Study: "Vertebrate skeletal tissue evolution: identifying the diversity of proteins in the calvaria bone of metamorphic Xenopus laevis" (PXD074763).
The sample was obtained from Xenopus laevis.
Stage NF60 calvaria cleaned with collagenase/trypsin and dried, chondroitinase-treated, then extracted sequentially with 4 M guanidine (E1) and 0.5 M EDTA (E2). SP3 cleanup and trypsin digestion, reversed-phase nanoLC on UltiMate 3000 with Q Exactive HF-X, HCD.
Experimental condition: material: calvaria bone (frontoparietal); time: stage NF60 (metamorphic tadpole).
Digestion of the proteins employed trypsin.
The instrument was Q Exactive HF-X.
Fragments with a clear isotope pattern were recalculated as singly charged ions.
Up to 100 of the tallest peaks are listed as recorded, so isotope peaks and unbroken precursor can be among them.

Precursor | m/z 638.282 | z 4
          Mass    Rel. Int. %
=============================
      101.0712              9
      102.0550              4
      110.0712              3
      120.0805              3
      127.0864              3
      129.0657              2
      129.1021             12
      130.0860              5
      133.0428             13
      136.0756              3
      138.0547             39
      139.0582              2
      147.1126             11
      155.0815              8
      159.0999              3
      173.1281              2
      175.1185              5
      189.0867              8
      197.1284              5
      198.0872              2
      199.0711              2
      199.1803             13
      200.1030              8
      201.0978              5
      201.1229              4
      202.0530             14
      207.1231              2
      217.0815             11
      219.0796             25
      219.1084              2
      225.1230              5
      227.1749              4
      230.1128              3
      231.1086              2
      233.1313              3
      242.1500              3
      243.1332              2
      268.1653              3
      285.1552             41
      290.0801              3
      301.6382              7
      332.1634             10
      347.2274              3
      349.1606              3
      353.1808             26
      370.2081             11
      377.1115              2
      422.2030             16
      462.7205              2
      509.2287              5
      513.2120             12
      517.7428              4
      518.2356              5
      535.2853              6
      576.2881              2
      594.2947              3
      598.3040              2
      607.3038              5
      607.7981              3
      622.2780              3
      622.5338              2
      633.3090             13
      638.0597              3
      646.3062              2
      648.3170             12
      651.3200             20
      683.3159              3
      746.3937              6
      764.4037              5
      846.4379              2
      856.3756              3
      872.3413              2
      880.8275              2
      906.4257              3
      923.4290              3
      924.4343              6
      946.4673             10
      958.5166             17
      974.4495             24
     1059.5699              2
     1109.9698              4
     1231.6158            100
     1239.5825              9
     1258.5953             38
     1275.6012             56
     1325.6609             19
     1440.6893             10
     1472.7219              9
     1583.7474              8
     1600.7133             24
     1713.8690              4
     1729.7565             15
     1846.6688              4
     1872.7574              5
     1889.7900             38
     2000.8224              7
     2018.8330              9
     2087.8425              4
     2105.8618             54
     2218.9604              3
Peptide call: AM(+15.99)LLSEC(+57.02)EC(+57.02)DGHERPIC(+57.02)ESIK
P(correct): 0.99
Alternative assignments: none found
Molecular formula: C102H168N30O38S4; Monoisotopic mass: 2549.1019 Da; Bonds covered: 12 of 20; Residues the ladder does not order: A1-M2, G11-R14, P15-E18, S19-I20
Marked peaks:
  102.0550 immonium E
  110.0712 immonium H
  129.1021 y1-H2O
  130.0860 y1-NH3
  133.0428 immonium C(cam)
  147.1126 y1
  155.0815 b2-CH4SO
  219.0796 b2
  268.1653 b3-CH4SO
  332.1634 b3
  347.2274 y3
  377.1115 internal-SEC(+57.02)
  622.2780 precursor-CH4SO^4
  622.5338 precursor-CH4SO^4 13C
  846.4379 y7
  856.3756 y14-H2O^2
  1109.9698 y18^2
  1325.6609 y11
  1440.6893 y12
  1600.7133 y13
  1729.7565 y14
  1872.7574 y15-NH3
  1889.7900 y15
  2000.8224 y16-H2O
  2018.8330 y16
  2087.8425 y17-H2O
  2105.8618 y17
  2218.9604 y18